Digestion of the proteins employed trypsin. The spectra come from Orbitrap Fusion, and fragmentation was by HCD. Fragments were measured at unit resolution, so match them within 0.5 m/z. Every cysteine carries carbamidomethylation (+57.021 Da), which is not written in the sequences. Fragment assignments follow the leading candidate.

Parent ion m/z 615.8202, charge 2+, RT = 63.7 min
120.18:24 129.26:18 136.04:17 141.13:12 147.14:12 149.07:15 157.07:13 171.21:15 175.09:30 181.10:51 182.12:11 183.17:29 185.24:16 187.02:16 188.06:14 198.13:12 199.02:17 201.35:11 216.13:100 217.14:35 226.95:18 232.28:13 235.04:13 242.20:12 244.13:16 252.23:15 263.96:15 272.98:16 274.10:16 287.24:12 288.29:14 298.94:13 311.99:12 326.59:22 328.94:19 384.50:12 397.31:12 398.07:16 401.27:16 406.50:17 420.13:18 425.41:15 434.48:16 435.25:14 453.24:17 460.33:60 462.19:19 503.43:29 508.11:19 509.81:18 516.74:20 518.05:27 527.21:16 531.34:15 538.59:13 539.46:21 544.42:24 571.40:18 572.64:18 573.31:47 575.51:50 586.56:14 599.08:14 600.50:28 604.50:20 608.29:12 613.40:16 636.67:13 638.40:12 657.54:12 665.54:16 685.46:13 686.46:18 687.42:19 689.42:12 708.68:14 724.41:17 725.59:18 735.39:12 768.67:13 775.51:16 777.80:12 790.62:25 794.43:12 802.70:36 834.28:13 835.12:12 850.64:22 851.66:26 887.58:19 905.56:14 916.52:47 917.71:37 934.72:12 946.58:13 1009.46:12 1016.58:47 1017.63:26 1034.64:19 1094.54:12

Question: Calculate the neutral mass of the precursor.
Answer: The neutral mass is 1229.626 Da, from (m/z − 1.00728) × 2.

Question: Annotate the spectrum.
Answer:
- y1, 175.09
- y4, 460.33
- y5, 573.31
- y6, 686.46
- y8, 916.52
- b2, 216.13
- b2-H2O, 198.13
- b2-NH3, 199.02
- b5-H2O, 527.21
- a3 or y5^2+, 287.24

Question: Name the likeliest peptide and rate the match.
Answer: SQVDDLLGEVR
Estimated probability: 0.99
Competing matches: none

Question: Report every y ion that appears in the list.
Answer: y1, y4, y5, y6 and y8.